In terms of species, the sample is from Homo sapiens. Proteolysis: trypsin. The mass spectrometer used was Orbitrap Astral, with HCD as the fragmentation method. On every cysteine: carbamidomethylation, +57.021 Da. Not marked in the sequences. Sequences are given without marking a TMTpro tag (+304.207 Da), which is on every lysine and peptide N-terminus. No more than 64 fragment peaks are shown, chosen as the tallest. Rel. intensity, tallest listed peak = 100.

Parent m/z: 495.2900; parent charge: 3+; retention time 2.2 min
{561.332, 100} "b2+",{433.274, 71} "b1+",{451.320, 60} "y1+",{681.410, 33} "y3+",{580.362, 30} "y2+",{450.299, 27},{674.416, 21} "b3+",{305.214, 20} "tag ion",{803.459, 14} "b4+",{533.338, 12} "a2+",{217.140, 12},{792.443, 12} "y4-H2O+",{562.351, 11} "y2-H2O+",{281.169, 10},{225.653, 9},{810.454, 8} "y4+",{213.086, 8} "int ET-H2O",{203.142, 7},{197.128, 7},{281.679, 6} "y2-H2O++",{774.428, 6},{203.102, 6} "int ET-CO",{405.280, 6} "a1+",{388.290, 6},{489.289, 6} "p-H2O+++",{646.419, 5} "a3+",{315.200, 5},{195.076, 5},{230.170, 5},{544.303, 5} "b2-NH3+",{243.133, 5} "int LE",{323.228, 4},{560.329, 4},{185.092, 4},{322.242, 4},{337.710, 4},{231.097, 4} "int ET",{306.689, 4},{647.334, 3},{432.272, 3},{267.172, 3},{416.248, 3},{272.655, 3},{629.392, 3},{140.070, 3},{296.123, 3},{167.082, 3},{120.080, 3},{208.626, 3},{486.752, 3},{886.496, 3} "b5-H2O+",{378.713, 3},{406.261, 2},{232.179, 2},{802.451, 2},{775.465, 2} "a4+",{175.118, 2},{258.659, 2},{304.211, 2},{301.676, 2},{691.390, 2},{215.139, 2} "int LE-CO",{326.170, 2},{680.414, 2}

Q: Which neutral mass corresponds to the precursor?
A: Result 1482.848 Da; calc: (m/z − 1.00728) × 3.

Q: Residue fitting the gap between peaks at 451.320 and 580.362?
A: Difference 129.042, in line with glutamate (E) (residue mass 129.043).

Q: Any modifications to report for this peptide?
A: Negative.

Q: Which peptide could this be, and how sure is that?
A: QQLETEK
Probability: 0.99

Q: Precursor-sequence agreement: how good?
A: The error is -3.9 ppm relative to the theoretical m/z of 495.2919.